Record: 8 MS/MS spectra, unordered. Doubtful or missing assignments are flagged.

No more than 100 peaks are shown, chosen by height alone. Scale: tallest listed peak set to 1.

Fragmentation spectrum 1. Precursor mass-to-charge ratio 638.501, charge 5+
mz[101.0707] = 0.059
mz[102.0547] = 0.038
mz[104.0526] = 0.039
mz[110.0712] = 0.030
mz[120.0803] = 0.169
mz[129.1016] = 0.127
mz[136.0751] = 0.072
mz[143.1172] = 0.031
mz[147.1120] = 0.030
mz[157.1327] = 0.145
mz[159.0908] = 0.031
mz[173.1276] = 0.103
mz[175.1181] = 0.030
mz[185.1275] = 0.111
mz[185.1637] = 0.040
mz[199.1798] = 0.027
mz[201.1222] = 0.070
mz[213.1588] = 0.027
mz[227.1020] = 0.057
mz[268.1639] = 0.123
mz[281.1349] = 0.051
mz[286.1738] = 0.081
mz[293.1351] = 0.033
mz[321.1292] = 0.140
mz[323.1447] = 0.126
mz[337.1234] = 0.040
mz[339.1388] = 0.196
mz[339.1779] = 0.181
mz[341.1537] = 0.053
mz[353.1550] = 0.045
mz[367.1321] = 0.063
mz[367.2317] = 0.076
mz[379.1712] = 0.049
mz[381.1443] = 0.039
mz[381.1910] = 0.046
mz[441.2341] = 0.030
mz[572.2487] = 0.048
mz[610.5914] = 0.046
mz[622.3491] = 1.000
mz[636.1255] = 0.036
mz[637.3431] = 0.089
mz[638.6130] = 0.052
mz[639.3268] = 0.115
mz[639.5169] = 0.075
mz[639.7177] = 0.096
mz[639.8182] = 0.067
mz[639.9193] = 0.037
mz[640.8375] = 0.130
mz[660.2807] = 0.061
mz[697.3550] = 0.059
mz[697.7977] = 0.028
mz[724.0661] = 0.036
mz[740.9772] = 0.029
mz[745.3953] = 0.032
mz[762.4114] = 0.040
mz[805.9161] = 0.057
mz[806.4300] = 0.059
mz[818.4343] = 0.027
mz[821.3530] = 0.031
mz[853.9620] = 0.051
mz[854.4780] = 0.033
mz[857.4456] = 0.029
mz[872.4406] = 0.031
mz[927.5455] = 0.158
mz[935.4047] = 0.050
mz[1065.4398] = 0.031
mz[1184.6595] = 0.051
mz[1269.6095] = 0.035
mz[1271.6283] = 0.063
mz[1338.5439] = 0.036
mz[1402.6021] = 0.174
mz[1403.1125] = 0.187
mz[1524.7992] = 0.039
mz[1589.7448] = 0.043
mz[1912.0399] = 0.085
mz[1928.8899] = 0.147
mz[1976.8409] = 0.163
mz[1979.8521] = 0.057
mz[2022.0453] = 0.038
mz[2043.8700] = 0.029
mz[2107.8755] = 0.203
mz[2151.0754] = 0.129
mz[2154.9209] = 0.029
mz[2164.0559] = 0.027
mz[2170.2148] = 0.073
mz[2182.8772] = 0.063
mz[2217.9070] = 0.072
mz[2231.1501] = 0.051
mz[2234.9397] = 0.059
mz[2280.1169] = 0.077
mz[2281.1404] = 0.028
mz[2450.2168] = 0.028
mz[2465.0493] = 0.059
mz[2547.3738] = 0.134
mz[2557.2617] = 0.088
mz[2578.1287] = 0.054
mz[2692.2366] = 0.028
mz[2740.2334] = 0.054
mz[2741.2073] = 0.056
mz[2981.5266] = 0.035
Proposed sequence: no confident match

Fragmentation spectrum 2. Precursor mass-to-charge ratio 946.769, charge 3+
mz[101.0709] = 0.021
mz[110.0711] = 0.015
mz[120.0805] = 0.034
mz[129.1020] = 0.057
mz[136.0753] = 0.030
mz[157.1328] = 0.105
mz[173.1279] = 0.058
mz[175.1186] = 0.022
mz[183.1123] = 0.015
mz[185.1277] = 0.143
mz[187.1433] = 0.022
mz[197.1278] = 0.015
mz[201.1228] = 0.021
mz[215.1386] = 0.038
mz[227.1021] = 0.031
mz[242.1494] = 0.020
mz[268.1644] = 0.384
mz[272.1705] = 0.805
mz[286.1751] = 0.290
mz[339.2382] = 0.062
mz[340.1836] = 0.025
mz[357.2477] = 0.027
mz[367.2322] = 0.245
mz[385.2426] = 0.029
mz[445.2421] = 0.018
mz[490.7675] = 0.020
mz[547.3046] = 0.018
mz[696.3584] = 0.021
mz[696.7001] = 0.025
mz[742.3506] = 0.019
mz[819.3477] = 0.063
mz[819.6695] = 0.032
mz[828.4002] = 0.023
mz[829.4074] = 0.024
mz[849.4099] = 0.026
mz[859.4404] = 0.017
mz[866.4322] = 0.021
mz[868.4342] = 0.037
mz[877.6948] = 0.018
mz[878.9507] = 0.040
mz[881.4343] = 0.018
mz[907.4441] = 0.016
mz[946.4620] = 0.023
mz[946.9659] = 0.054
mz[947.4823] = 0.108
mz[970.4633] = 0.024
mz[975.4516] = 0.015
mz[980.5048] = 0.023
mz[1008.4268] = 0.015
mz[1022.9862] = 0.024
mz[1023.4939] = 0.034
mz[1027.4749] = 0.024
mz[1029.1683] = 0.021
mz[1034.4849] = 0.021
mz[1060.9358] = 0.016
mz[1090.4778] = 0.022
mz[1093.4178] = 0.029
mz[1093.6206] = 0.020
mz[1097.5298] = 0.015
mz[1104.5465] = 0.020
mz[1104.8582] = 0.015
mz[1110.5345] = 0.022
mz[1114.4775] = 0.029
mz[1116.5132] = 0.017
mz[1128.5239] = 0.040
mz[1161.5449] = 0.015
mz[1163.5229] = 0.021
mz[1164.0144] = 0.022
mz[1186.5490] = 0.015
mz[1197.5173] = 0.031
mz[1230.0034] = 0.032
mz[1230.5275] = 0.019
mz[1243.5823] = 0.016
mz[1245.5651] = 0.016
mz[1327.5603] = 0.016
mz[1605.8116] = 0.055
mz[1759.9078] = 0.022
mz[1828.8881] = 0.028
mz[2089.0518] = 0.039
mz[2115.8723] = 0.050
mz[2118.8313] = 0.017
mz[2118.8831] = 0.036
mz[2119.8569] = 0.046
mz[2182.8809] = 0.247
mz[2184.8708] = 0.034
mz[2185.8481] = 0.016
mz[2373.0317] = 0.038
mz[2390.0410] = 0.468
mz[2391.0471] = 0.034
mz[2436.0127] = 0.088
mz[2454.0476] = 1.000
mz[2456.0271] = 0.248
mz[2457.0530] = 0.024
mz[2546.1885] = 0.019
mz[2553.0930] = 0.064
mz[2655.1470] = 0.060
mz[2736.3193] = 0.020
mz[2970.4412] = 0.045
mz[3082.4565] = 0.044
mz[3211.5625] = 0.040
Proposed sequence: unknown

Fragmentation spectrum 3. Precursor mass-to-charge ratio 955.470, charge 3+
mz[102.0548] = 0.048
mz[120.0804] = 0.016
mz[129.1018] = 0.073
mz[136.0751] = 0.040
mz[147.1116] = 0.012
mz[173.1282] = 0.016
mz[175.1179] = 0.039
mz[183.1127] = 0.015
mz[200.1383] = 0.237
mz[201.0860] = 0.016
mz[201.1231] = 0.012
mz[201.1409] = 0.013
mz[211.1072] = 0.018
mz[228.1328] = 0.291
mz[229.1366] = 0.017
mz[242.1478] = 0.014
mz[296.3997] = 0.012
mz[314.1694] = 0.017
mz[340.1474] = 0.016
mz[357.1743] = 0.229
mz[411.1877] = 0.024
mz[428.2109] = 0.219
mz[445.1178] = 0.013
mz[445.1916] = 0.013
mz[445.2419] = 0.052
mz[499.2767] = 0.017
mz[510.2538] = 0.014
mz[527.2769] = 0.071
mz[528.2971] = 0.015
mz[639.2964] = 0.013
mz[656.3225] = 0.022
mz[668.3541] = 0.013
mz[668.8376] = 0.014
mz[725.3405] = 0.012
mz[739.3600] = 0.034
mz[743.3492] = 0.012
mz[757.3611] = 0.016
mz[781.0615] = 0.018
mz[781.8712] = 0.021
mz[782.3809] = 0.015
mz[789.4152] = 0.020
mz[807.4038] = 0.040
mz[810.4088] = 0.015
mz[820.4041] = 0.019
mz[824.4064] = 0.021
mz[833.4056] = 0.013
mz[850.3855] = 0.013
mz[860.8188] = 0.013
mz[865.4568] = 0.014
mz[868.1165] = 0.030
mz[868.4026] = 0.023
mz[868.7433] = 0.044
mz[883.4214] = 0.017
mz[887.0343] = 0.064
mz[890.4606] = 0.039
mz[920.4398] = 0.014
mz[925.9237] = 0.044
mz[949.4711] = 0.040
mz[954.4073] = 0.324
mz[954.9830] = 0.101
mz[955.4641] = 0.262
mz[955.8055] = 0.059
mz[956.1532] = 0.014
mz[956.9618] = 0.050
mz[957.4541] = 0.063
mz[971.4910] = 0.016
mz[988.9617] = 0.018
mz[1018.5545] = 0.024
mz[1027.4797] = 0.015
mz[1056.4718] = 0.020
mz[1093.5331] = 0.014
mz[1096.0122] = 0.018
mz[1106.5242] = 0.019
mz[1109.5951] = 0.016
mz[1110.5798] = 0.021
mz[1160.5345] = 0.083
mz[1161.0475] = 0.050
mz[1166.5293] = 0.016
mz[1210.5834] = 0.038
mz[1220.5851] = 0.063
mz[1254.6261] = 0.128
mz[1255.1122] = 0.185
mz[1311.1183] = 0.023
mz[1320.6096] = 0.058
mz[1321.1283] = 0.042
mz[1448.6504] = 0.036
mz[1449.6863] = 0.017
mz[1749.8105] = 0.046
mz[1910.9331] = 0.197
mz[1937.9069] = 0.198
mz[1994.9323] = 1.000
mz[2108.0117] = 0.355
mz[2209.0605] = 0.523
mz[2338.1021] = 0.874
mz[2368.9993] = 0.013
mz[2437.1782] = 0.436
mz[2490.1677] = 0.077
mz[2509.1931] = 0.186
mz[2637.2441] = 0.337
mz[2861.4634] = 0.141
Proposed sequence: unassigned

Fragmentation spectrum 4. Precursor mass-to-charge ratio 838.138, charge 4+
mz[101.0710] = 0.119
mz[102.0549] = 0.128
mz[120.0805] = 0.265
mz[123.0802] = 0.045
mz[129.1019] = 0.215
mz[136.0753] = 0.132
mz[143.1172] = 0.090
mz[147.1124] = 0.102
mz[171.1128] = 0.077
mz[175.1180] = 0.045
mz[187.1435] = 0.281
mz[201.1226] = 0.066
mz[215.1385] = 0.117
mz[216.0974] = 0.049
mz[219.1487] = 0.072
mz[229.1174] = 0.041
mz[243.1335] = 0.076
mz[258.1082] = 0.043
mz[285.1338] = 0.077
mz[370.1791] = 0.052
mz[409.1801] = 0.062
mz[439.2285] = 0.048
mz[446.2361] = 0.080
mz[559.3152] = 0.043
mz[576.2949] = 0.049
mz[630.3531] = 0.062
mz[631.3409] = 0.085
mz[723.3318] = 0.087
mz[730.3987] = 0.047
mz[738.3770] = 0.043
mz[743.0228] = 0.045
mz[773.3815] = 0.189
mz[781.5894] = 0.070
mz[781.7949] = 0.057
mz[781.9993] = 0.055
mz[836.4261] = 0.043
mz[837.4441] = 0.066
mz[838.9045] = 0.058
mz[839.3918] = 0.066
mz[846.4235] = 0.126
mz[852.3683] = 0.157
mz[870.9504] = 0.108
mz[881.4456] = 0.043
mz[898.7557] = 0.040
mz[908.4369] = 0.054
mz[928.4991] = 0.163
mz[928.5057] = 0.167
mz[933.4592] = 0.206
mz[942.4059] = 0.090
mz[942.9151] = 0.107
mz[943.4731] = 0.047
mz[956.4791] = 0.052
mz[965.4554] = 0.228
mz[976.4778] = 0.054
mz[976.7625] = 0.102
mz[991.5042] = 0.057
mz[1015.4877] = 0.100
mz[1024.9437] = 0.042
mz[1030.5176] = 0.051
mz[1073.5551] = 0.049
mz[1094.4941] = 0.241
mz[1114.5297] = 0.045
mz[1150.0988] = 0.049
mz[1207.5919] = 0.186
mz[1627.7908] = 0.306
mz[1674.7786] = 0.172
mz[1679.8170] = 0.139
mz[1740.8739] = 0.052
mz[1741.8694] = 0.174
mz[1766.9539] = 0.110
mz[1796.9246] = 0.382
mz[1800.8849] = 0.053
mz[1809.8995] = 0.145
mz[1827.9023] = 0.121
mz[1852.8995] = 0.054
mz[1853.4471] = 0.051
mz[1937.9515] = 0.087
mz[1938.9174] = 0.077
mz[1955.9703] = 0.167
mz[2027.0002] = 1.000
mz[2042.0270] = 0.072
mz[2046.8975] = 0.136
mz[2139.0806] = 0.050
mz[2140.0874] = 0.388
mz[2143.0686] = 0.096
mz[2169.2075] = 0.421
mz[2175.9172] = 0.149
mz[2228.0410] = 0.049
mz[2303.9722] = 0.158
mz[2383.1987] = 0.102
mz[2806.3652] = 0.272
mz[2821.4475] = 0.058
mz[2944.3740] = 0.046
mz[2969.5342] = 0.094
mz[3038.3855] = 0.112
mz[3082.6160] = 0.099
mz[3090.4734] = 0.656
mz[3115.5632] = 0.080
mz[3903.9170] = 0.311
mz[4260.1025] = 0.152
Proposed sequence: AK[Crotonyl]VDEFPLC[Carbamidomethyl]GHMVSDEYEQLSSEALEAAR (35%)
Ion assignments: 120.0805 [imm. F]; 933.4592 [y(9)]; 2303.9722 [b(19)]; 2175.9172 [b(18)]; 2046.8975 [b(17)]; 136.0753 [imm. Y]; 102.0549 [imm. E]; 846.4235 [y(8)]; 101.0710 [imm. Q]; 942.9151 [b(16) 2+ 13C]; 942.4059 [b(16) 2+]; 446.2361 [y(4)]; 630.3531 [y(6)]; 175.1180 [y(1)]; 559.3152 [y(5)]

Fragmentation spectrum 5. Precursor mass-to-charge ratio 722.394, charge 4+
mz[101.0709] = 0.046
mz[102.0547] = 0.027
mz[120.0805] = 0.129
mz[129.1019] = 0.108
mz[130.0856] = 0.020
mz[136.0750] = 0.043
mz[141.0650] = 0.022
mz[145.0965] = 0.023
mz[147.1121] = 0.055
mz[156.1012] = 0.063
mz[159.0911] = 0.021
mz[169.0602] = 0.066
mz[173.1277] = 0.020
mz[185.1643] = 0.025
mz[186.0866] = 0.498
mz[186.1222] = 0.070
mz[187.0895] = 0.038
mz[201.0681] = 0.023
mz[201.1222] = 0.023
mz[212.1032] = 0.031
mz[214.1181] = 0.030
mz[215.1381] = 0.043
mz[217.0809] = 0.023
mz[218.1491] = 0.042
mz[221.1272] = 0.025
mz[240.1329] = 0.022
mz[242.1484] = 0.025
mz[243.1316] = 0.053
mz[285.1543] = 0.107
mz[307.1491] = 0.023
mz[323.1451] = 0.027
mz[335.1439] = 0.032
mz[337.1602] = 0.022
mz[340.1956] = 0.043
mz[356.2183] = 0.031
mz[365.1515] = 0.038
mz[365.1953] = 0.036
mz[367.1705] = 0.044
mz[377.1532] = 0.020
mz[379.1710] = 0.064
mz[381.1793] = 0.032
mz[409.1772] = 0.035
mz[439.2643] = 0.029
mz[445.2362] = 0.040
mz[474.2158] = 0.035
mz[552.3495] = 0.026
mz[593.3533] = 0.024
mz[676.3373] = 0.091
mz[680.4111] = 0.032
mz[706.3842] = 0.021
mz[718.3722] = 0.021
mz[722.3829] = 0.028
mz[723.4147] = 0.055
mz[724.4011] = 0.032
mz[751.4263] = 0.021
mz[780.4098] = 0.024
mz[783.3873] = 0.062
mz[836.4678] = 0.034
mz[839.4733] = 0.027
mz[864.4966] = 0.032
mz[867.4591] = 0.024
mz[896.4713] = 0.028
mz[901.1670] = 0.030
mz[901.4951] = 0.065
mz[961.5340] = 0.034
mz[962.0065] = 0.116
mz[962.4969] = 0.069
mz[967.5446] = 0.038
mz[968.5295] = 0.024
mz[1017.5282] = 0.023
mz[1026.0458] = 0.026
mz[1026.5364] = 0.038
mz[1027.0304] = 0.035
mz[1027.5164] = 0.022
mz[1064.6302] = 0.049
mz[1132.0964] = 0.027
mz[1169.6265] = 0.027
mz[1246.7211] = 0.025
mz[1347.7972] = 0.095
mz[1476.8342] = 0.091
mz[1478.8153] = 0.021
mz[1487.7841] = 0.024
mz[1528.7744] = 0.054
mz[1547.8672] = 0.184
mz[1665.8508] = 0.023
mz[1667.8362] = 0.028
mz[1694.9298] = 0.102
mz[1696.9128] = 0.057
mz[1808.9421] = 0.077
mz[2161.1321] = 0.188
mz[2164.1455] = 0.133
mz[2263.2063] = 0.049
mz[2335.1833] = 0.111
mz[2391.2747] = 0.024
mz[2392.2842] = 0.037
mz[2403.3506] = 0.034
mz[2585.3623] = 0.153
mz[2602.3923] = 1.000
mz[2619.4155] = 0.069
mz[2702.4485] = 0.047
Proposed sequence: none found

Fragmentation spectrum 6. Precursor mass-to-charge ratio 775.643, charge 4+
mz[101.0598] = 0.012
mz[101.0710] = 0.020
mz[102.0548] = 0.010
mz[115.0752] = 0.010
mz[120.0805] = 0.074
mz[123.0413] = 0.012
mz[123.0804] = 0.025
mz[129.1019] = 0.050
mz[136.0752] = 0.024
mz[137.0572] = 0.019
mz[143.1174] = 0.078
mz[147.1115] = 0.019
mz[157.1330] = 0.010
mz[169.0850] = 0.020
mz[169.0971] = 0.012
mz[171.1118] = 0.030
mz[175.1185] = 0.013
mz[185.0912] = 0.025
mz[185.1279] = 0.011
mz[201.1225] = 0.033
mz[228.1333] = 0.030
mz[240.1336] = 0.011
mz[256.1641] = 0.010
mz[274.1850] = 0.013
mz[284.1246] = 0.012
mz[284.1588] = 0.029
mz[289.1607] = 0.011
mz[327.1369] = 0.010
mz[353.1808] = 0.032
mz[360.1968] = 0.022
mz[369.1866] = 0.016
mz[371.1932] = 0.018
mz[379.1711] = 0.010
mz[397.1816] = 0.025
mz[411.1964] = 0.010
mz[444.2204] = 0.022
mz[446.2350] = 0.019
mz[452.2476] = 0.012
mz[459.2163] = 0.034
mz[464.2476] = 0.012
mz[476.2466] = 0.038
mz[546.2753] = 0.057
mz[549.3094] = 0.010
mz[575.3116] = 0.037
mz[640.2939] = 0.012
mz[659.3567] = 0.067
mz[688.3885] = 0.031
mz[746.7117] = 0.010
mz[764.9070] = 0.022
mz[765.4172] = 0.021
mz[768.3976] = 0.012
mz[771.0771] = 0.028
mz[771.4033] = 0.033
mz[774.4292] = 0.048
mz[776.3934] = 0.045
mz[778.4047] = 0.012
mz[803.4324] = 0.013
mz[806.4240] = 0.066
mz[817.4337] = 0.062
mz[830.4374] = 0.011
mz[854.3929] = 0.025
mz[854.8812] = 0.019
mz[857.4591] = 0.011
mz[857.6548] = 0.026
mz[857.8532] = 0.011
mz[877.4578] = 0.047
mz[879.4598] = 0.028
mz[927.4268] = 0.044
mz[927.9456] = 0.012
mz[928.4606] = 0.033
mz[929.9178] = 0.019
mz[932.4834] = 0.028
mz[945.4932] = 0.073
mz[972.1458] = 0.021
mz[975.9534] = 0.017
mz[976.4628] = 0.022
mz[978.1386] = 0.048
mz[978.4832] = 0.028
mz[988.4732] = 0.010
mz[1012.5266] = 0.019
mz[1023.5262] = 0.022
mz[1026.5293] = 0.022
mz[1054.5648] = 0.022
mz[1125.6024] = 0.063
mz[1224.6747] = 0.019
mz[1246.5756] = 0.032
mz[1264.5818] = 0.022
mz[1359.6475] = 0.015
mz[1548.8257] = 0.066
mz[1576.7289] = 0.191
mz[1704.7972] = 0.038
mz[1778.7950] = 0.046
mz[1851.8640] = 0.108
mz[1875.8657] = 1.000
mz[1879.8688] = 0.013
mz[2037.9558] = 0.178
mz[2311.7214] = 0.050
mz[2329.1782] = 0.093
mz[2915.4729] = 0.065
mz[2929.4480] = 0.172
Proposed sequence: AVGPEITKTDLVPAFQNLMK[Crotonyl]DC[Carbamidomethyl]EAEVR (30%)
Ion assignments: 1875.8657 [y(15)]; 2929.4480 [y(25)]; 143.1174 [a(2)]; 120.0805 [imm. F]; 1125.6024 [b(11)]; 1778.7950 [y(14)]; 171.1118 [b(2)]; 228.1333 [b(3)]; 854.3929 [y(13) 2+]; 444.2204 [internal PAFQ]; 101.0710 [imm. Q]; 1224.6747 [b(12)]; 929.9178 [y(15)-NH3 2+]; 1012.5266 [b(10)]; 274.1850 [y(2)]; 175.1185 [y(1)]; 169.0971 [internal PA]; 284.1246 [internal GPE]; 102.0548 [imm. E]

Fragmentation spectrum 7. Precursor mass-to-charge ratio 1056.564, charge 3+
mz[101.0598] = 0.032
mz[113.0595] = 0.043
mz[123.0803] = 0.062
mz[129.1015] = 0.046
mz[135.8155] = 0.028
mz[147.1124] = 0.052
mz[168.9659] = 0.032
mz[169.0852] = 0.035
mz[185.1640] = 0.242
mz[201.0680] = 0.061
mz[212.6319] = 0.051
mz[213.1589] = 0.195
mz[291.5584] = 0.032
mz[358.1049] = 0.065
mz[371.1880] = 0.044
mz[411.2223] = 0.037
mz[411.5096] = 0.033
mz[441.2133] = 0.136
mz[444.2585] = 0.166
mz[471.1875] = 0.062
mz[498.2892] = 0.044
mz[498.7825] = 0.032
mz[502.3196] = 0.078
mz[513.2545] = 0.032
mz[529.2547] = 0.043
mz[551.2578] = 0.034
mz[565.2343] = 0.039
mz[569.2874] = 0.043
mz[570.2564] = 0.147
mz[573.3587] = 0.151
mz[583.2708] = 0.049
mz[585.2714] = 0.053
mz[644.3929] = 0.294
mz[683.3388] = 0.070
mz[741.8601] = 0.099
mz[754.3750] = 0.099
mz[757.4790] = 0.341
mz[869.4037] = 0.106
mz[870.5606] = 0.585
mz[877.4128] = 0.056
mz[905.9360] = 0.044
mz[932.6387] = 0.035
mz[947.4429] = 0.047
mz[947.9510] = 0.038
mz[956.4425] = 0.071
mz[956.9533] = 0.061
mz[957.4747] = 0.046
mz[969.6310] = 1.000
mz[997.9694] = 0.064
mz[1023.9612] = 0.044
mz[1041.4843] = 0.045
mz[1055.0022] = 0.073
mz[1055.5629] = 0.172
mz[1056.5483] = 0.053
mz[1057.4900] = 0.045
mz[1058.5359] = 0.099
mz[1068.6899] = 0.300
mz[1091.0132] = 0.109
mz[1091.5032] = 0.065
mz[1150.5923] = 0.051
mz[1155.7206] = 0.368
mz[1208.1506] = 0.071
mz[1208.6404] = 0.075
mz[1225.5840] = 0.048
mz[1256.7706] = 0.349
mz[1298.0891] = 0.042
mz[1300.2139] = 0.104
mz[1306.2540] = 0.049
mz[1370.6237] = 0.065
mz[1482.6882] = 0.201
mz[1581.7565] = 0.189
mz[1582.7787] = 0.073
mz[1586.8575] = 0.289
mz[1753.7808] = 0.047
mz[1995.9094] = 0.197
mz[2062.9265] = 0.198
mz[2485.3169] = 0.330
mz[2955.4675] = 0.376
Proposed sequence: none found

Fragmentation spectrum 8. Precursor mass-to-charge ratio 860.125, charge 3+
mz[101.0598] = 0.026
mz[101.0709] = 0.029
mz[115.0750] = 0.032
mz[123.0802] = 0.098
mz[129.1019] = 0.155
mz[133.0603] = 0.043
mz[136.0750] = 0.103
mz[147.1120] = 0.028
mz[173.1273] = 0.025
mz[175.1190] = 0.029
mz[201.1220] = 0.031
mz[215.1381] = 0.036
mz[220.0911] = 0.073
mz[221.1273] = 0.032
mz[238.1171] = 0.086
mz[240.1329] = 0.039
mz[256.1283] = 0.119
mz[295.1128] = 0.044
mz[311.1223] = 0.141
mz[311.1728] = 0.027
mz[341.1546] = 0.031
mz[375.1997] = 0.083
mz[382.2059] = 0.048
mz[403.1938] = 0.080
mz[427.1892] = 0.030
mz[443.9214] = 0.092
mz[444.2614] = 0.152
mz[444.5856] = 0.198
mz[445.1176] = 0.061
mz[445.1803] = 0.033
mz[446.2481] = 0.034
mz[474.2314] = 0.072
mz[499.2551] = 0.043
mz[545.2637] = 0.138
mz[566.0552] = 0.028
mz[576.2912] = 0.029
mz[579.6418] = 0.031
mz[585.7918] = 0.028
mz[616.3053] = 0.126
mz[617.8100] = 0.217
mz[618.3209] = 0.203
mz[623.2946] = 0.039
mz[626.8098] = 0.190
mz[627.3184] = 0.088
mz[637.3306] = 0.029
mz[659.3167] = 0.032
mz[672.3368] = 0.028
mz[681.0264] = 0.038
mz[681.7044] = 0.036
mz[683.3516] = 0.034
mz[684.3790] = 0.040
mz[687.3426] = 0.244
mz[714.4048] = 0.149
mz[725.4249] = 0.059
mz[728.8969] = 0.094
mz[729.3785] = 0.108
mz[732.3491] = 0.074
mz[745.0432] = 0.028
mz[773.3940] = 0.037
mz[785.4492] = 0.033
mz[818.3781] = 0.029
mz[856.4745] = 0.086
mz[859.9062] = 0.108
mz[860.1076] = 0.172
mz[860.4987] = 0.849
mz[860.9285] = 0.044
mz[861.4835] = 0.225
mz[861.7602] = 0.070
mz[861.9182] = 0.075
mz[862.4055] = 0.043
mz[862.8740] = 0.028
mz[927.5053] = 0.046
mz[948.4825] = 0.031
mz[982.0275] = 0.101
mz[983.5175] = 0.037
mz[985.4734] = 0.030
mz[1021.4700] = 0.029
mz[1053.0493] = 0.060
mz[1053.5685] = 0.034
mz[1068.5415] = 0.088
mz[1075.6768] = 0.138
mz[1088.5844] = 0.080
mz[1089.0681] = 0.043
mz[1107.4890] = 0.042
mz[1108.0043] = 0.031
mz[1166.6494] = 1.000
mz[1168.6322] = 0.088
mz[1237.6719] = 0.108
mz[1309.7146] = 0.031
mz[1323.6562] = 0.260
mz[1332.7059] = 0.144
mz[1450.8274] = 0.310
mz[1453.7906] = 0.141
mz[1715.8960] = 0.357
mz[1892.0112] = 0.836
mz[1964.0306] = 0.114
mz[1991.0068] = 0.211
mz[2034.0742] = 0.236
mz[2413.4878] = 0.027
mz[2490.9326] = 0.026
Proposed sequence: PSAFAAAAPAAAATTAAPAAAAAPAKAEAK (90%)
Calculated mass: 2577.3551 Da; Taxon: Mus musculus
Ion assignments: 1166.6494 [y(13)]; 1892.0112 [y(22)]; 1323.6562 [b(16)-H2O]; 687.3426 [b(8)]; 2034.0742 [y(24)]; 129.1019 [y(1)-H2O]; 714.4048 [y(7)]; 545.2637 [b(6)]; 616.3053 [b(7)]; 256.1283 [b(3)]; 1237.6719 [y(14)]; 982.0275 [y(23) 2+]; 1068.5415 [b(13)]; 238.1171 [b(3)-H2O]; 856.4745 [y(9)]; 375.1997 [a(4)]; 403.1938 [b(4)]; 1088.5844 [y(26) 2+]; 474.2314 [b(5)]; 1053.0493 [y(25) 2+]; 382.2059 [internal PAAAA]; 927.5053 [y(10)]; 240.1329 [internal AAP]; 785.4492 [y(8)]; 201.1220 [y(2)-NH3]; 147.1120 [y(1)]

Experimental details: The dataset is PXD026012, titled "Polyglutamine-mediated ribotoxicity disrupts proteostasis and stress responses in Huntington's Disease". Species in the dataset: Homo sapiens and Mus musculus. The digest was prepared with trypsin. Processing: isotope clusters collapsed and converted to charge 1; other peaks left as measured.